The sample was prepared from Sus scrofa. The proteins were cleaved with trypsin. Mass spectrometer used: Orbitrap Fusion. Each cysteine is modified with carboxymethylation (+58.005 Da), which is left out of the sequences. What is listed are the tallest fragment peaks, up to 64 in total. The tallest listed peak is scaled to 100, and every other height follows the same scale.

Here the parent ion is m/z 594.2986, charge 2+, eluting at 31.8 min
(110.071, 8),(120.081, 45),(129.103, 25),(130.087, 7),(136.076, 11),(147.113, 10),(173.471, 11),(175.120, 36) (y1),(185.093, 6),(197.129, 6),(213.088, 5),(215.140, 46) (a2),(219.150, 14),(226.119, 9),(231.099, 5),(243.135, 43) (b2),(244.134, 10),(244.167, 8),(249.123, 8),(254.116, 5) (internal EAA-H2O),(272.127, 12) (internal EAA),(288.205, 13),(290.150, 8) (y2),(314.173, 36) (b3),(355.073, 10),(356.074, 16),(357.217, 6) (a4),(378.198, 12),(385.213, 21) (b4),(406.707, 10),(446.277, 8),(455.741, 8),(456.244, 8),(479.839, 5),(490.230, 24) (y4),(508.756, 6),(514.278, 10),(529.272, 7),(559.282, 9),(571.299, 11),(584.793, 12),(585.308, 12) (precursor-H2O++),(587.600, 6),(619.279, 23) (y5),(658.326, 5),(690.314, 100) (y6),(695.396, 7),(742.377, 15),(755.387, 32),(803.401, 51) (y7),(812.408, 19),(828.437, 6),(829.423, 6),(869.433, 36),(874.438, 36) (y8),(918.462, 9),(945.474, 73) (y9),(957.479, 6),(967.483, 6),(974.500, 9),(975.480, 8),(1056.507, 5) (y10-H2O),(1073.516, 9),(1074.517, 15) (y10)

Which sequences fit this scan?
LEAAIAEAEDR [0.99]

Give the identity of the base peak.
mz=690.314; ion=y6; description=the last 6 residues (AEAEDR), charge 1+